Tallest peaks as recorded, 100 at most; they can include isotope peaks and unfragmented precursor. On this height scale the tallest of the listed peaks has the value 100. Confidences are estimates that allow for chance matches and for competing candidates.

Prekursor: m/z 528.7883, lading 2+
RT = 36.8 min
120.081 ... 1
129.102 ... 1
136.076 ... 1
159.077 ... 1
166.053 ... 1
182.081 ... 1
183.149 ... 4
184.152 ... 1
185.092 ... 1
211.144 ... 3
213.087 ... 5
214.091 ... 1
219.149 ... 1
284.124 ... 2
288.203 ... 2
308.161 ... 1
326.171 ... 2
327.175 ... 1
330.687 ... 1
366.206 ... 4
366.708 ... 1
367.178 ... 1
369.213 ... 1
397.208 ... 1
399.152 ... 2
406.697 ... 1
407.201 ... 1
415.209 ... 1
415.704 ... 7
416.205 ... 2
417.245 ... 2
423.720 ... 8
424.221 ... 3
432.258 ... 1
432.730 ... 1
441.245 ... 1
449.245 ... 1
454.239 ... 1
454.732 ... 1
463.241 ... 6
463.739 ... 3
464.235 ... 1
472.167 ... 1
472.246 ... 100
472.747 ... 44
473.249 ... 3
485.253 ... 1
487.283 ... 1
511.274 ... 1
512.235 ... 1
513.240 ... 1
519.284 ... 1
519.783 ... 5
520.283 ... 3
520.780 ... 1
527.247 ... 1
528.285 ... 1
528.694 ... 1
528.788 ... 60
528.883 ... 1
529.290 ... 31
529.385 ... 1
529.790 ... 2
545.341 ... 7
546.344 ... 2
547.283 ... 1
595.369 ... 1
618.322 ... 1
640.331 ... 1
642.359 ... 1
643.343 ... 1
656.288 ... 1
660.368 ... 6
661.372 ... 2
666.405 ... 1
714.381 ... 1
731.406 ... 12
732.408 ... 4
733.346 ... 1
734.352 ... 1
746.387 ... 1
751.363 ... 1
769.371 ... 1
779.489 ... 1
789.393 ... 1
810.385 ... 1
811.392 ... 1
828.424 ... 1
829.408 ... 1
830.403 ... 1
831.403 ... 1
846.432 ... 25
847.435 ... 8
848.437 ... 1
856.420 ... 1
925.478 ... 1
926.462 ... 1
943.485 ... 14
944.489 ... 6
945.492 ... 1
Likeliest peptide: LPDADKERL
Assignment confidence: 99%
PTMs: none
Monoisotopic mass: 1055.5611 Da
Precursor error: +0.9 ppm
Intensity explained: 93%
Backbone bonds with an ion: 8 of 8
Observed mass: 1055.562 Da
Order not shown by the fragments: none
Identified fragments: 183.15 (a2), 184.15 (a2 isotope), 185.09 (internal-PD-CO), 211.14 (b2), 213.09 (internal-PD), 214.09 (internal-PD isotope), 284.12 (internal-PDA), 288.20 (y2), 308.16 (b3-H2O), 326.17 (b3), 327.18 (b3 isotope), 330.69 (y5++), 366.21 (y6++), 366.71 (y6++ isotope), 369.21 (a4), 397.21 (b4), 399.15 (internal-PDAD), 415.21 (y7-NH3++), 417.25 (y3), 423.72 (y7++), 424.22 (y7++ isotope), 454.24 (b8-H2O++), 454.73 (b8-NH3++), 463.24 (b8++), 463.74 (b8++ isotope), 472.25 (y8++), 472.75 (y8++ isotope), 473.25 (y8++ 2nd isotope), 512.24 (b5), 513.24 (b5 isotope), 519.78 (precursor-H2O++), 520.28 (precursor-H2O++ isotope), 520.78 (precursor-H2O++ 2nd isotope), 527.25 (internal-PDADK), 528.79 (precursor++), 529.29 (precursor++ isotope), 529.79 (precursor++ 2nd isotope), 545.34 (y4), 546.34 (y4 isotope), 640.33 (b6), 642.36 (y5-H2O), 643.34 (y5-NH3), 656.29 (internal-PDADKE), 660.37 (y5), 661.37 (y5 isotope), 714.38 (y6-NH3), 731.41 (y6), 732.41 (y6 isotope), 751.36 (b7-H2O), 769.37 (b7), 828.42 (y7-H2O), 829.41 (y7-NH3), 846.43 (y7), 847.44 (y7 isotope), 848.44 (y7 2nd isotope), 925.48 (b8), 926.46 (y8-NH3), 943.49 (y8), 944.49 (y8 isotope), 945.49 (y8 2nd isotope)

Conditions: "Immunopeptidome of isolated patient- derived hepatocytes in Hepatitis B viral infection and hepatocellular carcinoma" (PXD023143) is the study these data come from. Sample: Homo sapiens. Conditions of this sample: extract: HLA-I bound peptides (immunoprecipitation). The peptides were not produced by a protease digestion step. Which instrument and fragmentation? Orbitrap Fusion Lumos and HCD.